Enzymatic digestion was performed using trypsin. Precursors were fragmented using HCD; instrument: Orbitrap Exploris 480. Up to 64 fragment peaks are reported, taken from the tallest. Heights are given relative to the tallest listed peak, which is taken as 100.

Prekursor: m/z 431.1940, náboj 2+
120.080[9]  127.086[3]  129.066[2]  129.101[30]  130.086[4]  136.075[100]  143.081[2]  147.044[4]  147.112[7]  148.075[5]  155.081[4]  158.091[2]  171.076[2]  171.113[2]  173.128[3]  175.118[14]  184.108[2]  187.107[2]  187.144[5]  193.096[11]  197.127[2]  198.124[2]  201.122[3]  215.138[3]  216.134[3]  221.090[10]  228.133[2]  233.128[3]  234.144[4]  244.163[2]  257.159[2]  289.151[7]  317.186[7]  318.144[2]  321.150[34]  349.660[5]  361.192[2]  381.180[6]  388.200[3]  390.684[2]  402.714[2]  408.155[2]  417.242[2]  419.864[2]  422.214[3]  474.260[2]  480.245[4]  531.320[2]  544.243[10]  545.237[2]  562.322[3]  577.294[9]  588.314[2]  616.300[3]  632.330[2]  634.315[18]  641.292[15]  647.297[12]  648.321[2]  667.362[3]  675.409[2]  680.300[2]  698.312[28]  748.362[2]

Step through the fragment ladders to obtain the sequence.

The 2+ precursor at m/z 431.1940 corresponds to a neutral mass of 860.373 Da.

The y series is read from the C-terminus and starts from water plus a proton (19.018):
y1 147.112: +128.094 = K
y2 234.144: +87.032 = S
y3 381.180: +147.036 = M(+15.99)
y4 544.243: +163.063 = Y
y5 641.292: +97.049 = P
y6 698.312: +57.020 = G
Beyond the last y ion, up to the whole peptide (MH+): 163.07 = Y

In the b series, reading runs from the N-terminus and begins at a proton (1.007):
b2 221.090: +220.083 = a gap (could be G + Y, in either order)
b3 318.144: +97.054 = P

YGPYM(ox)SK matches; calculated mass 860.374 Da.

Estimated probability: 99%
Interpreted peaks: 136.075 (Imm-Y) | 321.150 (y5++) | 129.101 (y1-H2O) | 698.312 (y6) | 634.315 (y6-CH4SO) | 641.292 (y5) | 193.096 (a2) | 544.243 (y4) | 221.090 (b2) | 577.294 (y5-CH4SO) | 289.151 (y5-CH4SO++) | 147.112 (y1) | 381.180 (y3) | 349.660 (y6++) | 234.144 (y2) | 480.245 (y4-CH4SO) | 155.081 (int GP) | 130.086 (y1-NH3) | 216.134 (y2-H2O) | 127.086 (int GP-CO) | 318.144 (b3) | 680.300 (y6-H2O) | 408.155 (int PYM(ox))